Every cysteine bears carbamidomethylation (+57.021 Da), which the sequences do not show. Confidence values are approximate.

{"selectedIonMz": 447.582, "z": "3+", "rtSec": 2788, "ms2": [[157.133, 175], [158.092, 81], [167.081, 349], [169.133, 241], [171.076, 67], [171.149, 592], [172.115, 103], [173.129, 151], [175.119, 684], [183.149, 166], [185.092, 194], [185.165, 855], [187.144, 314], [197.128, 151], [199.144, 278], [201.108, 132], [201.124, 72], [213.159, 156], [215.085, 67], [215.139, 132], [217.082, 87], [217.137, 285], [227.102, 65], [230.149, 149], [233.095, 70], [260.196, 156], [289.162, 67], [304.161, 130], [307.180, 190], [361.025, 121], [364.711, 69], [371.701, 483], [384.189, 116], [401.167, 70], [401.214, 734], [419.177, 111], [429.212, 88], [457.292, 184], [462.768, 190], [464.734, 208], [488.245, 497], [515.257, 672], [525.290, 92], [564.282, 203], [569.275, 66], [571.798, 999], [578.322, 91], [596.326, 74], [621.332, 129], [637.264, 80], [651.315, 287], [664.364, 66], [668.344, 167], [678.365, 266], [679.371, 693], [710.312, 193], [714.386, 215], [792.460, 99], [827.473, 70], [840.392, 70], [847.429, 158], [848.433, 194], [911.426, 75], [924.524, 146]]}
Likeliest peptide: VVITADEAPRGGR
Conf.: confident, 99%
Other contenders: n/a
Modifications: none
Chemical formula: C56H97N19O19
Calculated mass: 1339.7208 Da
Intensity explained: 34%
Organism: Ruegeria pomeroyi
Peak labels:
158.09	y1-NH3
171.15	a2
175.12	y1
199.14	b2
289.16	y3
307.18	y6 2+
371.70	y7 2+
429.21	y8 2+
464.73	y9 2+
515.26	y10 2+
525.29	y5-NH3
571.80	y11 2+
596.33	y6-NH3
621.33	y12 2+
840.39	y8-NH3
911.43	y9-NH3

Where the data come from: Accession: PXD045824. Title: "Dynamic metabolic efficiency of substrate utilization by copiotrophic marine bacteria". Organisms in this study: Alteromonas macleodii and Ruegeria pomeroyi DSS-3. Sample details: strain: DSS-3; material: cells; medium: acetate. The digestion used trypsin. The instrument in this experiment was Orbitrap Fusion.